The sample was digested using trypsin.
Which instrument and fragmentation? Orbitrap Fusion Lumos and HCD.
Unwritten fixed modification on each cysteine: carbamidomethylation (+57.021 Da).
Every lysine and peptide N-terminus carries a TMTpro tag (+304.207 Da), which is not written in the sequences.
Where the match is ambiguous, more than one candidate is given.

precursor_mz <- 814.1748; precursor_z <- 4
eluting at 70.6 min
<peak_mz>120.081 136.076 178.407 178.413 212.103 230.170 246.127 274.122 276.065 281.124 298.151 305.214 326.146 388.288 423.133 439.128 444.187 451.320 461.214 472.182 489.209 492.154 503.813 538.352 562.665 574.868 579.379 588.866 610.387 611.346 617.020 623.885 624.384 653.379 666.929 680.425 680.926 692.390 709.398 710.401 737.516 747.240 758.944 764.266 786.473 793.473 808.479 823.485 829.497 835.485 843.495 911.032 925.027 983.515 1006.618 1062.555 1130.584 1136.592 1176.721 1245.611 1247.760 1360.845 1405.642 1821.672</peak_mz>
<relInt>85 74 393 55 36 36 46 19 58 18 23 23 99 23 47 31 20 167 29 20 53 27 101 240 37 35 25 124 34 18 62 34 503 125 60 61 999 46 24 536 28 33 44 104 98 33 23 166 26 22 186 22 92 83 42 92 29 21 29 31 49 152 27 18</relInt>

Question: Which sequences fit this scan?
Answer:
1. KGPDGLALPNNYCDFCLGDSK [confident]

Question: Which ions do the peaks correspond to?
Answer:
ion	m/z
imm(F)	120.081
imm(Y)	136.076
internal PN	212.103
internal CL-CO	246.127
internal CL	274.122
internal CD	276.065
cleaved tag	305.214
internal PNN	326.146
internal CDF	423.133
internal YCD	439.128
y1	451.320
internal PNNY	489.209
b4 2+	503.813
y2	538.352
b6 2+	588.866
b7 2+	624.384
y3	653.379
b8 2+	680.926
y4-H2O	692.390
y4	710.401
b1	737.516
internal PNNYCD	764.266
b10 2+	786.473
y5	823.485
b11 2+	843.495
b12 2+	925.027
y6	983.515
b4	1006.618
b14 2+	1062.555
y7	1130.584
b6	1176.721
y8	1245.611
b7	1247.760
b8	1360.845
y9	1405.642

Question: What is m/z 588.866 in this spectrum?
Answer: m/z 588.866 is b6 2+: the first 6 residues (KGPDGL), charge 2+.